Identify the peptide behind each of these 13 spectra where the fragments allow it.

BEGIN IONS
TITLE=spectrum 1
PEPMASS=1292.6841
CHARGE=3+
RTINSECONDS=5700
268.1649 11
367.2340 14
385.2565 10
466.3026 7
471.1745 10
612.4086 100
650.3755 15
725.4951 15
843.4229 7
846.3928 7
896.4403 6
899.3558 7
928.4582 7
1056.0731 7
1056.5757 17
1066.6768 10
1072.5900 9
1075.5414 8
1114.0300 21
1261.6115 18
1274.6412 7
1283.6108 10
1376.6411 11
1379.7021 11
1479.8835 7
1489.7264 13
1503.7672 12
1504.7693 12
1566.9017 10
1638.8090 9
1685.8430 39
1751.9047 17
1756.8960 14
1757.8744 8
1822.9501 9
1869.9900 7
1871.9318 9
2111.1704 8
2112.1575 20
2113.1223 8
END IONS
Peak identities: y6 = 612.4086 | y7 = 725.4951 | y10 = 1066.6768 | y13 = 1479.8835 | y14 = 1566.9017 | b15 = 1379.7021 | b18 = 1638.8090 | b19 = 1751.9047 | b20 = 1822.9501 | b35-H2O 2+ = 1756.8960 | int. LPG = 268.1649 | int. PGLV = 367.2340 | int. PGLVV = 466.3026
Assignment: GNGGVVSLSVGHSEVSTAIATEQQSWNLNNLLPGLVVK at M+1
Conf.: uncertain
Other candidates: GNGGVVSLSVGHSEVSTAIATEQ[Deamidated]QSWNLNNLLPGLVVK [outside chance]
Neutral mass: 3875.030 Da (M+1 peak)

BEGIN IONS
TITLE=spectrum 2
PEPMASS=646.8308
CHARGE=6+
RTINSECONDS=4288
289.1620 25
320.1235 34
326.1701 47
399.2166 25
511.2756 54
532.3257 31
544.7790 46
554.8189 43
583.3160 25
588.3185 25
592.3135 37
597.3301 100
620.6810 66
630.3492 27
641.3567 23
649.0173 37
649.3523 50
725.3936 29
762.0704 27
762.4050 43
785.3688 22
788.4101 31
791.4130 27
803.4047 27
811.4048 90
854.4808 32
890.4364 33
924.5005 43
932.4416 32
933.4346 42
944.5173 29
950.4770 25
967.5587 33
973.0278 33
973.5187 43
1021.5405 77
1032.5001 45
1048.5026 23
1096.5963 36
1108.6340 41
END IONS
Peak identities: y7 = 811.4048 | y8 = 924.5005 | y9 = 1021.5405 | y9 2+ = 511.2756 | b3 = 320.1235 | int. PID = 326.1701
Assignment: GDFFPPERPQQLPH[Carbamidomethyl]GLGGIGMGLGPGGQPIDANHLNK
Conf.: outside chance
Other candidates: GDFFPPE[Carbamidomethyl]RPQQLPHGLGGIGMGLGPGGQPIDANHLNK [outside chance]
Neutral mass: 3874.941 Da

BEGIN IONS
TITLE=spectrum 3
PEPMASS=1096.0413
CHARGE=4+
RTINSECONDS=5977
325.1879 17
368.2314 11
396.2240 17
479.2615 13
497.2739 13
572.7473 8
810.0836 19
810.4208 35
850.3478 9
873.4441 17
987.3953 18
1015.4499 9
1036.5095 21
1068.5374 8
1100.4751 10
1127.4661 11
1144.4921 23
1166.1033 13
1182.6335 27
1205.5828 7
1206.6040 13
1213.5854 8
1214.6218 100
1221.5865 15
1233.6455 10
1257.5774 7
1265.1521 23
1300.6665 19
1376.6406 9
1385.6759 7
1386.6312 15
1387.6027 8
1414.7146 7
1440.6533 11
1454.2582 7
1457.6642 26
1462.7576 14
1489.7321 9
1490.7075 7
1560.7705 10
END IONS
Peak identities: y7 = 850.3478 | y8 = 987.3953 | y9 = 1100.4751 | y10 = 1213.5854 | y11 = 1376.6406 | y12 = 1489.7321 | y13 = 1560.7705 | y20 2+ = 1166.1033 | y21 2+ = 1214.6218 | y21 3+ = 810.0836 | y22 2+ = 1265.1521 | y23 2+ = 1300.6665 | y27 2+ = 1462.7576 | y37 3+ = 1385.6759 | b8 = 1015.4499 | b9 = 1144.4921 | b10 = 1257.5774 | b11 = 1386.6312 | b12 = 1457.6642 | y21-CH4SO 2+ = 1182.6335 | y27-NH3 2+ = 1454.2582 | b9-NH3 = 1127.4661 | b12-NH3 = 1440.6533 | int. PGGI = 325.1879 | int. PGGIA = 396.2240 | int. PGGIAT = 497.2739 | y21 3+ isotope = 810.4208
Assignment: LLDQC[Propionamide]ENQELEAPGGIATPPVYGQLLALYLLHNDM[Oxidation]NNAR
Conf.: outside chance
Other candidates: none found
Neutral mass: 4380.136 Da

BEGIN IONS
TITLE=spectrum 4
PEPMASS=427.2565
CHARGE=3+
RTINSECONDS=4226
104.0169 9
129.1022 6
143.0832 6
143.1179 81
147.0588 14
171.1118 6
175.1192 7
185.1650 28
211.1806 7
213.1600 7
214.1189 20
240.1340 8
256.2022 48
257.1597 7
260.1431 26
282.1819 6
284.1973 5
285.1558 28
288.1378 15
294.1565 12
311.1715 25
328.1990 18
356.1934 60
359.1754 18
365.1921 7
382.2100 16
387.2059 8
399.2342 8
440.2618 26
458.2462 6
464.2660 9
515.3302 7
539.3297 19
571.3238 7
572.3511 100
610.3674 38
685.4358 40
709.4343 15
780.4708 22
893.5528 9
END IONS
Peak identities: y4 = 440.2618 | y5 = 539.3297 | y6 = 610.3674 | y7 = 709.4343 | y8 = 780.4708 | y9 = 893.5528 | b2 = 213.1600 | b3 = 387.2059 | b5 = 571.3238 | y1-H2O = 129.1022 | a2 = 185.1650 | int. LAV = 284.1973 | int. VGH = 294.1565 | int. C[Propionamide]LA = 359.1754 | int. AVGH = 365.1921 | int. C[Propionamide]LAV = 458.2462
Assignment: VLC[Propionamide]LAVAVGHVK
Conf.: favoured
Other candidates: none found
Neutral mass: 1278.748 Da

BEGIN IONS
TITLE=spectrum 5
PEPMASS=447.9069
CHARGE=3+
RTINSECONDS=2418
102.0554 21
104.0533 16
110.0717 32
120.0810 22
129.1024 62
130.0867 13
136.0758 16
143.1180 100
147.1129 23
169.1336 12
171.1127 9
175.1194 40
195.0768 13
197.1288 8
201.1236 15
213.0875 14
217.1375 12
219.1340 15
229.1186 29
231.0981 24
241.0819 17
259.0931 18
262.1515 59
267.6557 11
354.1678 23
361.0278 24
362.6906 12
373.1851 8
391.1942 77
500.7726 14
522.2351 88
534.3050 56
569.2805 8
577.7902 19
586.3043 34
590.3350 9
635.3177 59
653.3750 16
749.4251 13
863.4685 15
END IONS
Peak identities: y1 = 175.1194 | y4 = 534.3050 | y4 2+ = 267.6557 | y6 = 749.4251 | y7 = 863.4685 | y8 2+ = 500.7726 | y10 2+ = 586.3043 | b2 = 171.1127 | y10-NH3 2+ = 577.7902 | a2 = 143.1180 | imm H = 110.0717 | imm Y = 136.0758
Assignment: GIGNHNSKPVYR
Conf.: secure
Other candidates: none found
PTMs: none | Chemical formula: C58H92N20O17 | Mass error: +2.9 ppm | Matched intensity: 33% | Neutral mass: 1340.699 Da

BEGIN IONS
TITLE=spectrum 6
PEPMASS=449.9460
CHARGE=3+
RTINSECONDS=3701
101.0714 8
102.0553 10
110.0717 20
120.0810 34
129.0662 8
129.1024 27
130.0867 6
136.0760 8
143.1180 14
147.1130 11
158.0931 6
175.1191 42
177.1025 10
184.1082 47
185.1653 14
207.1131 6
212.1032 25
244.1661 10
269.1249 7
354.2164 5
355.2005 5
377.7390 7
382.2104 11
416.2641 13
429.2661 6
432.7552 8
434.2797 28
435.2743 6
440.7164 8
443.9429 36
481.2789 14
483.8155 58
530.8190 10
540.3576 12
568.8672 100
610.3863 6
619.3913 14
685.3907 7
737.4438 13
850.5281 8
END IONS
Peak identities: y1 = 175.1191 | y6 2+ = 377.7390 | y7 2+ = 434.2797 | y8 2+ = 483.8155 | y9 2+ = 540.3576 | y10 2+ = 568.8672 | y11 2+ = 610.3863 | b2 = 212.1032 | b3 = 269.1249 | b4 = 382.2104 | b5 = 481.2789 | b8 2+ = 432.7552 | b10 2+ = 530.8190 | y1-NH3 = 158.0931 | y6-NH3 = 737.4438 | y7-NH3 = 850.5281 | a1 = 101.0714 | a2 = 184.1082 | a4 = 354.2164 | p-H2O 3+ = 443.9429
Assignment: QT[Dehydrated]GIVLNRPVLR
Conf.: probable
Other candidates: none found
PTMs: dehydration on T2 | Chemical formula: C60H106N20O15 | Mass error: +1.1 ppm | Matched intensity: 66% | Neutral mass: 1346.816 Da

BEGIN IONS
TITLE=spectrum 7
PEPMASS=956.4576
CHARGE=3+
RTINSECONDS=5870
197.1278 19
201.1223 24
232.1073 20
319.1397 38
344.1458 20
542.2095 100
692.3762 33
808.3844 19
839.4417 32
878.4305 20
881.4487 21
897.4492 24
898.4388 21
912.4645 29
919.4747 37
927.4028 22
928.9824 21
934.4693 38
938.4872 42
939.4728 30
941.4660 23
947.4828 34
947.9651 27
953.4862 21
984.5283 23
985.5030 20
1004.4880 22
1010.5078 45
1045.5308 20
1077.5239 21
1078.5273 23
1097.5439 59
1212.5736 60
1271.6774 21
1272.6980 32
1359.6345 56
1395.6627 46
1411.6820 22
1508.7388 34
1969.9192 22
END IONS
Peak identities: y5 = 692.3762 | y6 = 839.4417 | y7 = 953.4862 | y8 = 1010.5078 | y9 = 1097.5439 | y10 = 1212.5736 | y11 = 1359.6345 | y17 = 1969.9192 | b2 = 319.1397 | b7 = 898.4388 | b12 = 1395.6627 | b13 = 1508.7388 | b9-NH3 = 1077.5239 | int. VED = 344.1458 | b9-NH3 isotope = 1078.5273
Assignment: [Carbamidomethyl]-FNLDLTHPVEDGIFDSGNFEQFLR
Conf.: outside chance
Other candidates: none found
Neutral mass: 2866.351 Da

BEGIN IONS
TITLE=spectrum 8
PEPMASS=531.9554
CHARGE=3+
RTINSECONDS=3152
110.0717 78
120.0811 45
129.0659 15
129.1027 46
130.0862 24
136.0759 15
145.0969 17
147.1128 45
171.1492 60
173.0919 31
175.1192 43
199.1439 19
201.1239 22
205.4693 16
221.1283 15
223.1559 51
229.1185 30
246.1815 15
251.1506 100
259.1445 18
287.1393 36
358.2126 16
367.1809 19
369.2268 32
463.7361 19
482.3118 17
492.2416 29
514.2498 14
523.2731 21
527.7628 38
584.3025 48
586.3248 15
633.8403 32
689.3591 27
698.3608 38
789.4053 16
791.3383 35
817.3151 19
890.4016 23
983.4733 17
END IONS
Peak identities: y1 = 175.1192 | y6 = 789.4053 | y7 2+ = 463.7361 | y8 = 983.4733 | y8 2+ = 492.2416 | y9 2+ = 527.7628 | y10 2+ = 584.3025 | y11 2+ = 633.8403 | y12 2+ = 698.3608 | b2 = 199.1439 | y12-H2O 2+ = 689.3591 | a2 = 171.1492 | imm H = 110.0717 | imm Y = 136.0759
Assignment: VVEVLAGHGH[Carbamidomethyl]LYSR
Conf.: favoured
Other candidates: none found
Neutral mass: 1592.844 Da

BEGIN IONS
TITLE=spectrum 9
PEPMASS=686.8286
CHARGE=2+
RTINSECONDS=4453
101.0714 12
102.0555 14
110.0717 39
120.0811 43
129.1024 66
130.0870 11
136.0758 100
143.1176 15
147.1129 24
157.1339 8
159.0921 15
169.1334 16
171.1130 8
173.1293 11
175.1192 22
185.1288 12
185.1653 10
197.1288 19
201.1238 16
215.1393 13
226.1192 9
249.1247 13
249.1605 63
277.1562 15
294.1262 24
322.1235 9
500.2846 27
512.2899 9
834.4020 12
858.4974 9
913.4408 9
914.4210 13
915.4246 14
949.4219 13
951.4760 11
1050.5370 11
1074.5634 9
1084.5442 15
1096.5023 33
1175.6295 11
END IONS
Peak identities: y1 = 147.1129 | y7 = 834.4020 | y8 = 949.4219 | y9 = 1096.5023 | b2 = 277.1562 | y1-H2O = 129.1024 | y1-NH3 = 130.0870 | a2 = 249.1605 | imm E = 102.0555 | imm F = 120.0811 | imm Y = 136.0758
Assignment: YIFDAEC[Propionamide]ALEK
Conf.: outside chance
Other candidates: none found
Neutral mass: 1371.643 Da

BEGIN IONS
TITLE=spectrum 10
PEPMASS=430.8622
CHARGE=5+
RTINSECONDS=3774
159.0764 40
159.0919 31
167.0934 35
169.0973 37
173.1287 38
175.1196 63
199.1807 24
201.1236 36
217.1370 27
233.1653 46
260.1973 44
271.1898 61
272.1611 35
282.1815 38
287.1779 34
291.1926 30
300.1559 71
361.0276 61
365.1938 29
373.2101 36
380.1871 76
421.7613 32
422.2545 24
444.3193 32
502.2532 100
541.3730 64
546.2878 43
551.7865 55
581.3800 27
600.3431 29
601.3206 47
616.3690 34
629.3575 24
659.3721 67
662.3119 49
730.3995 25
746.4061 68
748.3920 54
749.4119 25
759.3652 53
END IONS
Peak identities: y2 = 260.1973 | y4 = 444.3193 | y5 = 541.3730 | y5 2+ = 271.1898 | b3 = 365.1938
Assignment: VAH[Carbamidomethyl]PIRPKPPSATSIPAILK
Conf.: outside chance
Other candidates: [Carbamidomethyl]-VAHPIRPKPPSATSIPAILK [outside chance]
Neutral mass: 2149.275 Da

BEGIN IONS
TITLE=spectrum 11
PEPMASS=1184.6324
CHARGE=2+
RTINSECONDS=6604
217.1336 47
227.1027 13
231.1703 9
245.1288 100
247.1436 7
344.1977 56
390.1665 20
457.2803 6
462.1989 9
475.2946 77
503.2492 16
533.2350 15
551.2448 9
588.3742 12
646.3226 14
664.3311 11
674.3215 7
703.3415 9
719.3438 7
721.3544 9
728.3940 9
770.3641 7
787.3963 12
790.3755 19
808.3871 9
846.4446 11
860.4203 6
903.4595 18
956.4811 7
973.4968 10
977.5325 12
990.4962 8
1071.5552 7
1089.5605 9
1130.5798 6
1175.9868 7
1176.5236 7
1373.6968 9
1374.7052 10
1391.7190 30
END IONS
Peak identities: y2 = 231.1703 | y4 = 475.2946 | y5 = 588.3742 | y8 = 977.5325 | b6 = 551.2448 | b7 = 664.3311 | b8 = 721.3544 | b9 = 808.3871 | b15 = 1391.7190 | y4-H2O = 457.2803 | b5-H2O = 462.1989 | b6-H2O = 533.2350 | b7-H2O = 646.3226 | b8-H2O = 703.3415 | b9-H2O = 790.3755 | b10-H2O = 903.4595 | b11-H2O = 990.4962 | b12-H2O = 1089.5605 | b15-H2O = 1373.6968 | b15-NH3 = 1374.7052 | int. PF-CO = 217.1336 | int. PE = 227.1027 | int. PF = 245.1288 | int. FV = 247.1436 | int. PFV = 344.1977 | int. PEY = 390.1665 | int. LPEY = 503.2492
Assignment: SAASYALGSISVGNLPEYLPFVL
Conf.: probable
Other candidates: none found
PTMs: none | Chemical formula: C111H170N24O33 | Mass error: +5.9 ppm | Matched intensity: 85% | Neutral mass: 2367.250 Da

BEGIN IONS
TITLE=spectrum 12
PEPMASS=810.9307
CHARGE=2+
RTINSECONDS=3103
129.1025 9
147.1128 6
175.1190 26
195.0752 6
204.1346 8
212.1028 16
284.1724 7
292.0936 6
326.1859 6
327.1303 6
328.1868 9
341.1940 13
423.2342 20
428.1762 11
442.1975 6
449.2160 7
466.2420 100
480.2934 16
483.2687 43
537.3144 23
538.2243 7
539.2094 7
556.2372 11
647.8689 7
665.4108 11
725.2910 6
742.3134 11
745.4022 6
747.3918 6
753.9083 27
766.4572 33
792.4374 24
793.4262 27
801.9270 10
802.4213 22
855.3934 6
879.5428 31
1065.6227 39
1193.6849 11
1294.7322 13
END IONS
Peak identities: y1 = 147.1128 | y2 = 341.1940 | y4 = 537.3144 | y5 = 665.4108 | y6 = 766.4572 | y7 = 879.5428 | y8 = 1065.6227 | y9 = 1193.6849 | y10 = 1294.7322 | y10 2+ = 647.8689 | y12 2+ = 753.9083 | b2 = 212.1028 | b3 = 327.1303 | b4 = 428.1762 | b5 = 556.2372 | b6 = 742.3134 | b7 = 855.3934 | y1-H2O = 129.1025 | y3-NH3 = 423.2342 | y12-NH3 2+ = 745.4022 | b2-NH3 = 195.0752 | b5-H2O = 538.2243 | b5-NH3 = 539.2094 | b6-NH3 = 725.2910 | p-H2O 2+ = 801.9270 | p-NH3 2+ = 802.4213 | int. PDTQ = 442.1975
Assignment: NPDTQWITKPVH[Carbamidomethyl]K
Conf.: favoured
Other candidates: NPDTQWITK[Carbamidomethyl]PVHK [outside chance]
Neutral mass: 1619.847 Da

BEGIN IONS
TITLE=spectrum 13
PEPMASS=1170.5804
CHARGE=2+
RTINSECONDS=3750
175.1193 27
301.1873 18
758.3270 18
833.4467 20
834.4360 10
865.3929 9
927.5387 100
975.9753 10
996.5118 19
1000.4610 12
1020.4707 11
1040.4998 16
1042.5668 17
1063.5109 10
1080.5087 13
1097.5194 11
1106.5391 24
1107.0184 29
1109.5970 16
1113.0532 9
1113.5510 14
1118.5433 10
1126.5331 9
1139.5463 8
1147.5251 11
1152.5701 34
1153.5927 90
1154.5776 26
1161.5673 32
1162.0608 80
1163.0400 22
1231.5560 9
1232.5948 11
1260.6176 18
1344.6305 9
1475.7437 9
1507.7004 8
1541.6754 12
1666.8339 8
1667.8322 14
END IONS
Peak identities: none
Assignment: unidentified
Neutral mass: 2339.146 Da

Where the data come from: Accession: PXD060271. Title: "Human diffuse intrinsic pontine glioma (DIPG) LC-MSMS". The specimen is from Homo sapiens. Recorded for this sample: material: cells; extract: anti-Flag immunoprecipitation. The protein sample was treated with trypsin for digestion. Fragmentation by HCD; spectra measured on Q Exactive HF.